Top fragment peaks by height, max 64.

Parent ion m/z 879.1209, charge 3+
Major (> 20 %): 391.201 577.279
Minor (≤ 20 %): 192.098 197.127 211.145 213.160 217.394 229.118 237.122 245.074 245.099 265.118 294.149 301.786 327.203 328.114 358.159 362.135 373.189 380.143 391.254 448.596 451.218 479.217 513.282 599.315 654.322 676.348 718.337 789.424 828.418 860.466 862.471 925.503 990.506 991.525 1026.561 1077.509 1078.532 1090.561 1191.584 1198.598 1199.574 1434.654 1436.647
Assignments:
mz,ion
294.15,y2
391.20,y3
577.28,y4
676.35,y5
789.42,y6
860.47,y7
265.12,b2
380.14,b3
479.22,b4
1077.51,b10
1434.65,b13
327.20,y3-CH4SO
373.19,y3-H2O
513.28,y4-CH4SO
362.14,b3-H2O
237.12,a2
451.22,a4
213.16,int. LV
229.12,int. LD
245.07,int. DE
358.16,int. IDE
Rank 1: YTDVGGLDKQIDELVEAIVWPM(ox)K, 0.90
Mods: oxidation on M22
Matched intensity: 70%
Bonds covered: 11 of 22
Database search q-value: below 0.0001
Protein's organism: Sordaria macrospora
Observed mass: 2634.341 Da

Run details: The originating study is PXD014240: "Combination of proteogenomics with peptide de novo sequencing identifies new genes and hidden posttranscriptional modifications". In terms of species, the sample is from Sordaria macrospora. Sample details: strain: R19027 (wild type); genotype: wild type; genome: PRJNA391581; material: mycelium; time: 7 days; medium: BMM liquid medium; method: trypsin digestion, pH 8. Protein digestion was performed with trypsin.